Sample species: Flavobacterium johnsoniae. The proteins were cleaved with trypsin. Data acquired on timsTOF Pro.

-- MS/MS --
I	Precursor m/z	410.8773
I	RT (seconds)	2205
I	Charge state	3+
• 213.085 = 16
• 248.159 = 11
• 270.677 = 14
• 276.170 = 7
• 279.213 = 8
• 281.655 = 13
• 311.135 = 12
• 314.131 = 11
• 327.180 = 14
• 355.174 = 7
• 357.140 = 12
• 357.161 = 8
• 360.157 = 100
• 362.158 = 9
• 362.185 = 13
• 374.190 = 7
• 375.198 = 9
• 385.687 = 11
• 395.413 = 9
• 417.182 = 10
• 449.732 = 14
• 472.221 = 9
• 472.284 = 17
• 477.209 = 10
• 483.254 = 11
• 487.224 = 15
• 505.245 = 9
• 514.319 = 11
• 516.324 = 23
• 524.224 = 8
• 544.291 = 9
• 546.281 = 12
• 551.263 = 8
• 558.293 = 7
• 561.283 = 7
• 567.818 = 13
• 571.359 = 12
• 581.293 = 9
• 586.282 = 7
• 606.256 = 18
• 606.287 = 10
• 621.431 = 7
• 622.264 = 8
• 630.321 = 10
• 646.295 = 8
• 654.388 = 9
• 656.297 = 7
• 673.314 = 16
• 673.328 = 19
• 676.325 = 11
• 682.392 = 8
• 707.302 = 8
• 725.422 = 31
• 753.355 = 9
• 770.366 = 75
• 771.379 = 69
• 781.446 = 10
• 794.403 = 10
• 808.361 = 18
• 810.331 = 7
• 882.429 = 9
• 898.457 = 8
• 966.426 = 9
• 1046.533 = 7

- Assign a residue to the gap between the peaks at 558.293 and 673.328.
  It works out to 115.035, which fits aspartate (D) (residue mass 115.027).

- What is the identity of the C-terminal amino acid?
  Lysine (K).

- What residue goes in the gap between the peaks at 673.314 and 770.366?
  Spacing 97.052 -> proline (P), residue mass 97.053.

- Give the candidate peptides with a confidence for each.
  {"ANFKPDFYTK": "very high, 99%"}

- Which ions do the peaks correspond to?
  248.16 [y(2)], 385.69 [y(6)²⁺], 449.73 [y(7)²⁺], 558.29 [b(5)], 656.30 [b(6)-NH3], 673.31 [y(5)], 673.33 [b(6)], 770.37 [y(6)], 898.46 [y(7)], 966.43 [b(8)-NH3]

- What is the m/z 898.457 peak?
  Ion: y(7). m/z: 898.457. Corresponds to the last 7 residues (KPDFYTK), charge 1+.